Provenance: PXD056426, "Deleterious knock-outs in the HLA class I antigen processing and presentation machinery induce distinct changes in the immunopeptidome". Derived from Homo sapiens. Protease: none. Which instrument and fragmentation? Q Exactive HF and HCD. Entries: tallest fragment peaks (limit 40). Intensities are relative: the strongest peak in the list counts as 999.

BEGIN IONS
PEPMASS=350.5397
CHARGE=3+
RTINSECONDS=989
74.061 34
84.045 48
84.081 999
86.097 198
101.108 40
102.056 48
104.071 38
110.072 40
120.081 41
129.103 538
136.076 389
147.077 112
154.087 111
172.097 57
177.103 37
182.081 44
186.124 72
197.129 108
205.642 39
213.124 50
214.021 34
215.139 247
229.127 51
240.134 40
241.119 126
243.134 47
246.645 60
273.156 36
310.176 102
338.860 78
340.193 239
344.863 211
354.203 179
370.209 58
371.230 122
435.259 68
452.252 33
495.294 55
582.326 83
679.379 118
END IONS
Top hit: KELPSGKKY
Certainty: very high
Modified residues: none; Monoisotopic mass: 1048.5917 Da; Protein match: Peroxiredoxin-6 (PRDX6, P30041); Protein positions: 209-217; Measured neutral mass: 1048.597 Da
Explained peaks:
imm. K-NH3: 84.081
imm. Y: 136.076
internal EL-CO: 215.139
y6²⁺: 340.193
prec-NH3³⁺: 344.863
imm. L/I: 86.097
b3-NH3: 354.203
b2-NH3: 241.119
b3: 371.230
y6: 679.379
y2-NH3²⁺: 147.077
y2: 310.176
y5: 582.326
internal GK: 186.124
internal PSGK: 370.209
y4: 495.294
imm. E: 102.056
imm. E-H2O: 84.045
internal EL: 243.134
y1: 182.081
a1: 101.108
b2-H2O: 240.134
internal SGK: 273.156
y8-H2O²⁺: 452.252